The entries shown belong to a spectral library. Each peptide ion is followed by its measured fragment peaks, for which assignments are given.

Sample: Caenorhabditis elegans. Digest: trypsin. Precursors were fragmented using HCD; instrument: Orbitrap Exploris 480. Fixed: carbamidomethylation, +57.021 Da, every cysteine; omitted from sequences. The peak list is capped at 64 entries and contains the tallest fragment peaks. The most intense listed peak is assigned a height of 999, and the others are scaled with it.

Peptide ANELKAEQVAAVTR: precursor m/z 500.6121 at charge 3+
120.080 283
129.101 482
136.075 111
141.065 147
143.081 64 internal AA
143.117 82 internal VA-CO
147.112 109
157.133 95
158.092 108 a2
169.060 210 b2-NH3
171.112 80 internal VA
173.128 63 internal VT-CO
175.118 401 y1
185.126 48
186.087 327 b2
187.143 122
201.122 48 internal VT
215.138 89
244.090 61 internal NE
259.138 93 y2-NH3
274.187 165
276.164 127 y2
288.203 80
301.186 164
315.127 117 b3
375.233 255 y3
383.192 116
389.250 54
407.206 56
412.216 73
430.228 56
442.264 47 internal ELKA
446.270 720 y4
457.237 97 internal KAEQ
483.249 64 b9-H2O^2
487.295 87
492.263 265 b9^2
517.213 59
517.306 999 y5
536.807 133 y10^2
543.231 56
570.324 53
587.297 64
593.349 130 y11^2
612.947 81
616.373 274 y6
627.342 60 b6
637.344 68
648.865 59 y12-H2O^2
649.363 85 y12-NH3^2
657.863 47 y12^2
703.372 70
714.884 61 y13^2
715.402 57
739.351 73 b7-NH3
744.431 83 y7
750.431 66
756.383 146 b7
867.418 99 b8-NH3
873.474 114 y8
884.428 234
885.447 120
887.448 63
944.512 130 y9
Confidence in the match: very high

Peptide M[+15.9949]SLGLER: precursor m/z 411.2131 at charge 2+
120.080 193
126.091 52
129.064 70
129.101 153
136.075 352
143.081 191
143.117 113
155.117 249
157.132 137
158.092 89 y1-NH3
167.080 98
171.076 182 b2-CH4SO
171.112 60
173.128 298
175.118 461 y1
183.112 348
185.164 70
188.102 190
199.142 57
201.122 172
207.079 135 a2
212.102 192
213.086 616
216.096 100
230.112 152
235.073 185 b2
240.131 100
263.139 62
267.652 332
270.143 88
284.159 61 b3-CH4SO
288.202 229
302.165 97
304.160 159 y2
310.277 53
311.172 80
312.223 71
326.172 83
328.690 140 y6-H2O^2
343.195 156
358.684 64
370.212 97
379.207 285
384.271 151
402.204 97 p-H2O^2
409.590 65
417.246 76 y3
437.249 89
473.288 64
474.265 999 y4
499.295 86
506.259 237
511.248 80
534.305 348
587.347 379 y5
605.330 114
621.334 389
636.294 122
656.365 63 y6-H2O
674.380 314 y6
684.367 265
708.368 508
Confidence in the match: very high